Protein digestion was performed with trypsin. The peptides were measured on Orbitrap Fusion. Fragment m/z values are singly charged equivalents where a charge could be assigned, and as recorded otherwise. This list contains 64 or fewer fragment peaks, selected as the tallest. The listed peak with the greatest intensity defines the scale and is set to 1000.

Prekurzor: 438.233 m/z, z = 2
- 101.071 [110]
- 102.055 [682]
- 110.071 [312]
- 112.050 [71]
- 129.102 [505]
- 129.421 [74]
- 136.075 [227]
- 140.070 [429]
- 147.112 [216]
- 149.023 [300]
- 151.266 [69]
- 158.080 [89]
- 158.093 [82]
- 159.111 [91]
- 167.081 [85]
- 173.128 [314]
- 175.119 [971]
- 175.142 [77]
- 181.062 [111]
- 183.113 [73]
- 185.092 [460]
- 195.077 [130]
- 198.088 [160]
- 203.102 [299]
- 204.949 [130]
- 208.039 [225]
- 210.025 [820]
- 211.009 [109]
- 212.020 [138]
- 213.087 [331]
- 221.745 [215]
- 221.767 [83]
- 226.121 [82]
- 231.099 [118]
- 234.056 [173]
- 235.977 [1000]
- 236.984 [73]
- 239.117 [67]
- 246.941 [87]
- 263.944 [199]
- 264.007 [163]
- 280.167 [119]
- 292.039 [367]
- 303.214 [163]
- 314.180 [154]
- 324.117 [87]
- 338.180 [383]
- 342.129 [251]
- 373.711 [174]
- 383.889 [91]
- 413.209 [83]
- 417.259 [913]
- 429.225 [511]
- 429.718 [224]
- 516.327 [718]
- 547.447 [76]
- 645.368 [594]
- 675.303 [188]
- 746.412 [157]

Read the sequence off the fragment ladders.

At charge 2+, a precursor m/z of 438.233 gives a neutral mass of 874.451 Da.

Reading the y ions from the C-terminus, with water plus a proton (19.018) as the start:
y1 175.119: +156.101 = R
y2 303.214: +128.095 = K
y3 417.259: +114.045 = N
y4 516.327: +99.068 = V
y5 645.368: +129.041 = E
y6 746.412: +101.044 = T
Interval from the last y ion to the full peptide (MH+): 129.05 = E

The peptide assignment is ETEVNKR, for which the calculated mass is 874.451 Da.

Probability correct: 0.99
Peak assignments:
* 175.119 = y1
* 303.214 = y2
* 417.259 = y3
* 516.327 = y4
* 645.368 = y5
* 746.412 = y6
* 373.711 = y6^2
* 231.099 = b2
* 158.093 = y1-NH3
* 314.180 = y5-H2O^2
* 213.087 = b2-H2O
* 342.129 = b3-H2O
* 102.055 = a1
* 203.102 = a2
* 429.225 = parent-H2O^2
* 429.718 = parent-NH3^2